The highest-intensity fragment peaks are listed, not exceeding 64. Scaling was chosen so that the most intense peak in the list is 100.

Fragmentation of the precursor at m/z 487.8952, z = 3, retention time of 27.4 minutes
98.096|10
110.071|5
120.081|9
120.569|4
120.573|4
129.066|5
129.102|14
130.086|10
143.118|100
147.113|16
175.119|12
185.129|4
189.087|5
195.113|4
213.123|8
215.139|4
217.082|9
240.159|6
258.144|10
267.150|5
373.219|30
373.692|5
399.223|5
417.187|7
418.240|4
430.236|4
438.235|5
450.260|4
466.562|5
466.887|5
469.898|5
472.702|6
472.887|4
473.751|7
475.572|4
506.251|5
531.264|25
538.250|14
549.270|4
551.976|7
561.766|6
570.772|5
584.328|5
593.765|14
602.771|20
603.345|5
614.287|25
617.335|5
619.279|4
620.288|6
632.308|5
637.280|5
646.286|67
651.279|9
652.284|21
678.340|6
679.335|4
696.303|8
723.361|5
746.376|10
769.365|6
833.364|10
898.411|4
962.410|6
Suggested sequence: [Carbamidomethyl]-LSELEHM[Oxidation]C[Carbamidomethyl]LEK
How sure: 0.80
Lower-ranked matches: other (0.20)
Observed mass: 1460.664 Da
Ion assignments: 110.071 H immonium; 129.102 y1-H2O; 130.086 y1-NH3; 143.118 a1; 147.113 y1; 189.087 int. SE-CO; 217.082 int. SE; 258.144 b2; 417.187 y6++; 466.562 parent-CH4SO+++; 472.702 y7-H2O++; 506.251 y8-CH4SO++; 531.264 y4-H2O; 538.250 y8++; 549.270 y4; 570.772 y9-CH4SO++; 593.765 b9++; 602.771 y9++; 614.287 y10-CH4SO++; 632.308 y5-CH4SO; 637.280 y10-H2O++; 646.286 y10++; 696.303 y5; 769.365 y6-CH4SO; 833.364 y6; 898.411 y7-CH4SO; 962.410 y7

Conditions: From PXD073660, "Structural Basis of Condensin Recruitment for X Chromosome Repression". Species: Caenorhabditis elegans. Sample details: treatment: BS3 cross-linking; dose: 0.5 mM BS3; extract: in-gel trypsin digest of cross-linked bands. Proteins were cut into peptides with trypsin. The mass spectrometer used for acquisition was Orbitrap Ascend.